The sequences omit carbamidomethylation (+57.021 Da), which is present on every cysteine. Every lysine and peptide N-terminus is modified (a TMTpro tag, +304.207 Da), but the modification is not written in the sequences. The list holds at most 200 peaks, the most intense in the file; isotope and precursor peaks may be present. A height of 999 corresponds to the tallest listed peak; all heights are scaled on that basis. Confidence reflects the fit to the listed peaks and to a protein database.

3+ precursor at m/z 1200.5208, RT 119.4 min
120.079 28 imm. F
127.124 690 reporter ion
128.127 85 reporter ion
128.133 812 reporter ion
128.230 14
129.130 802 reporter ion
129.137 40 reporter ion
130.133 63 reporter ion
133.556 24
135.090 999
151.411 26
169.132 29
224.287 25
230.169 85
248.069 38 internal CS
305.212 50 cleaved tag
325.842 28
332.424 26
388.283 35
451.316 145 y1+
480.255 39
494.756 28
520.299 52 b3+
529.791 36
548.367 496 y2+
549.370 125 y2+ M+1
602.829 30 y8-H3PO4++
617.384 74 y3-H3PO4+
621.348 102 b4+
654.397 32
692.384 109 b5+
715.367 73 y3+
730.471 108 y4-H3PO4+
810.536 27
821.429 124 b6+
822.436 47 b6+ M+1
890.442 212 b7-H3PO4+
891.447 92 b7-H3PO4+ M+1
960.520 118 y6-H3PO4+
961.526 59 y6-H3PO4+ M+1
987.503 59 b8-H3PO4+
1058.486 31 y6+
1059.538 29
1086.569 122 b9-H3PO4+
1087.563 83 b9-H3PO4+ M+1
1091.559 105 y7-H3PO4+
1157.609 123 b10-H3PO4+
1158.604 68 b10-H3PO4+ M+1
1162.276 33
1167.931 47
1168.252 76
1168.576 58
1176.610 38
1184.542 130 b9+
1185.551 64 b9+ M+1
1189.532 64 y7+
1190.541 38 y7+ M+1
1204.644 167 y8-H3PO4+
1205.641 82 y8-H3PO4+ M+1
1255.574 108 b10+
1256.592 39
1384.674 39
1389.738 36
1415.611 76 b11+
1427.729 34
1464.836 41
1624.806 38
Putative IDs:
1. GSATAES(ph)PVACSNSCSSFILMDDLS(ph)PK, 99%
Formula: C132[13C]14H239N33[15N]4O57P2S3
Bonds covered: 12 of 26
Source protein: PABIR family member 2 (PABIR2, Q7Z309)
Location: 221-247
Observed mass: 3598.541 Da

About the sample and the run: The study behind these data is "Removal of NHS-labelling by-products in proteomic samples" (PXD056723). The study covers Homo sapiens and Bos taurus. Recorded for this sample: strain: Expi293; material: cell line tryptic peptides; treatment: pooled quench conditions; extract: phosphopeptide enriched (Zr IMAC); pooled channels: Tris, hydroxylamine, methylamine quench. Cleaved with trypsin. Mass spectrometer: Orbitrap Ascend. Fragmentation method: HCD.